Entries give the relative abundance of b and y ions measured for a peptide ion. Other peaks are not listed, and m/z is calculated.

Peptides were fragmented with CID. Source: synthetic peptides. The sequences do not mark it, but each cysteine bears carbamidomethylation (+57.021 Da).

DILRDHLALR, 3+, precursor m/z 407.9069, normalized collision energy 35
{175.119, 40} <y(1)+>;
{229.118, 70} <b(2)+>;
{236.666, 40} <y(4)++>;
{288.203, 50} <y(2)+>;
{305.195, 90} <y(5)++>;
{307.169, 20} <b(5)++>;
{342.202, 70} <b(3)+>;
{359.240, 390} <y(3)+>;
{362.709, 40} <y(6)++>;
{375.698, 300} <b(6)++>;
{432.240, 130} <b(7)++>;
{440.759, 70} <y(7)++>;
{467.759, 120} <b(8)++>;
{472.324, 240} <y(4)+>;
{497.301, 1000} <y(8)++>;
{524.301, 30} <b(9)++>;
{553.843, 20} <y(9)++>;
{609.383, 10} <y(5)+>;
{613.330, 50} <b(5)+>;
{750.389, 100} <b(6)+>

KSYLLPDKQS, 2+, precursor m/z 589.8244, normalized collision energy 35
{216.134, 140} <b(2)+>;
{234.108, 80} <y(2)+>;
{344.187, 40} <y(6)++>;
{351.713, 20} <b(6)++>;
{362.203, 160} <y(3)+>;
{379.198, 30} <b(3)+>;
{400.729, 10} <y(7)++>;
{473.274, 50} <b(8)++>;
{477.230, 80} <y(4)+>;
{482.261, 40} <y(8)++>;
{492.282, 160} <b(4)+>;
{525.777, 70} <y(9)++>;
{537.303, 750} <b(9)++>;
{574.283, 1000} <y(5)+>;
{605.366, 590} <b(5)+>;
{687.367, 300} <y(6)+>;
{702.419, 40} <b(6)+>;
{800.451, 90} <y(7)+>;
{817.445, 290} <b(7)+>;
{945.540, 530} <b(8)+>;
{963.515, 100} <y(8)+>;
{1050.547, 250} <y(9)+>;
{1073.599, 20} <b(9)+>

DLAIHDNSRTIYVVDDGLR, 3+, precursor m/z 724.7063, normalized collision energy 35
{229.118, 50} <b(2)+>;
{230.629, 10} <y(4)++>;
{300.155, 120} <b(3)+>;
{337.677, 10} <y(6)++>;
{345.224, 160} <y(3)+>;
{387.211, 20} <y(7)++>;
{413.239, 20} <b(4)+>;
{460.251, 150} <y(4)+>;
{468.743, 10} <y(8)++>;
{511.754, 40} <b(9)++>;
{525.285, 80} <y(9)++>;
{550.298, 40} <b(5)+>;
{562.278, 70} <b(10)++>;
{575.278, 70} <y(5)+>;
{575.809, 20} <y(10)++>;
{618.820, 100} <b(11)++>;
{653.859, 50} <y(11)++>;
{665.325, 40} <b(6)+>;
{674.347, 110} <y(6)+>;
{697.375, 110} <y(12)++>;
{700.352, 210} <b(12)++>;
{749.886, 140} <b(13)++>;
{754.397, 170} <y(13)++>;
{773.415, 80} <y(7)+>;
{779.368, 10} <b(7)+>;
{799.420, 50} <b(14)++>;
{811.910, 350} <y(14)++>;
{856.934, 150} <b(15)++>;
{866.400, 30} <b(8)+>;
{880.440, 1000} <y(15)++>;
{914.447, 220} <b(16)++>;
{936.479, 270} <y(8)+>;
{936.982, 230} <y(16)++>;
{942.958, 40} <b(17)++>;
{972.500, 190} <y(17)++>;
{999.500, 30} <b(18)++>;
{1022.501, 40} <b(9)+>;
{1049.563, 20} <y(9)+>;
{1150.610, 20} <y(10)+>;
{1236.633, 20} <b(11)+>

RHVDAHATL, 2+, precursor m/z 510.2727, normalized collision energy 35
{233.150, 59} <y(2)+>;
{304.187, 29} <y(3)+>;
{358.683, 735} <b(6)++>;
{393.236, 88} <b(3)+>;
{394.202, 971} <b(7)++>;
{432.222, 59} <y(8)++>;
{441.246, 88} <y(4)+>;
{444.725, 1000} <b(8)++>;
{579.300, 147} <b(5)+>;
{627.310, 59} <y(6)+>;
{716.359, 235} <b(6)+>;
{787.396, 177} <b(7)+>;
{863.437, 59} <y(8)+>

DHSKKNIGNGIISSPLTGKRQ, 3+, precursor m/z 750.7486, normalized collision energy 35
{216.140, 23} <y(3)++>;
{234.614, 45} <b(4)++>;
{244.651, 23} <y(4)++>;
{253.093, 273} <b(2)+>;
{295.174, 23} <y(5)++>;
{303.178, 45} <y(2)+>;
{340.125, 68} <b(3)+>;
{351.716, 45} <y(6)++>;
{355.683, 23} <b(6)++>;
{400.243, 159} <y(7)++>;
{412.225, 45} <b(7)++>;
{431.272, 68} <y(3)+>;
{440.735, 68} <b(8)++>;
{443.759, 91} <y(8)++>;
{468.220, 68} <b(4)+>;
{487.275, 114} <y(9)++>;
{488.294, 250} <y(4)+>;
{497.757, 114} <b(9)++>;
{526.268, 68} <b(10)++>;
{543.817, 250} <y(10)++>;
{582.810, 341} <b(11)++>;
{589.342, 250} <y(5)+>;
{596.315, 136} <b(5)+>;
{600.359, 91} <y(11)++>;
{628.870, 205} <y(12)++>;
{639.352, 523} <b(12)++>;
{682.868, 159} <b(13)++>;
{685.891, 91} <y(13)++>;
{702.426, 705} <y(6)+>;
{710.358, 136} <b(6)+>;
{714.402, 614} <y(14)++>;
{726.384, 659} <b(14)++>;
{770.944, 68} <y(15)++>;
{774.910, 45} <b(15)++>;
{799.478, 1000} <y(7)+>;
{823.442, 91} <b(7)+>;
{827.965, 432} <y(16)++>;
{831.452, 91} <b(16)++>;
{880.464, 68} <b(8)+>;
{881.976, 136} <b(17)++>;
{886.510, 454} <y(8)+>;
{892.013, 614} <y(17)++>;
{910.487, 68} <b(18)++>;
{956.060, 387} <y(18)++>;
{973.543, 886} <y(9)+>;
{974.534, 523} <b(19)++>;
{994.506, 136} <b(9)+>;
{999.576, 454} <y(19)++>;
{1051.528, 91} <b(10)+>;
{1052.585, 341} <b(20)++>;
{1068.106, 45} <y(20)++>;
{1086.627, 728} <y(10)+>;
{1164.612, 45} <b(11)+>;
{1199.711, 68} <y(11)+>;
{1256.732, 68} <y(12)+>;
{1277.696, 45} <b(12)+>

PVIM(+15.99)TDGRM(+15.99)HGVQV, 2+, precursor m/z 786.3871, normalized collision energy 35
{539.294, 111} <y(5)+>;
{585.773, 111} <b(10)++>;
{614.284, 111} <b(11)++>;
{631.784, 333} <y(11)++>;
{663.818, 889} <b(12)++>;
{673.323, 278} <b(6)+>;
{688.326, 389} <y(12)++>;
{727.848, 1000} <b(13)++>;
{737.861, 111} <y(13)++>;
{899.452, 333} <y(8)+>;
{1033.480, 56} <b(9)+>;
{1115.526, 56} <y(10)+>;
{1170.539, 167} <b(10)+>;
{1262.562, 56} <y(11)+>;
{1326.629, 56} <b(12)+>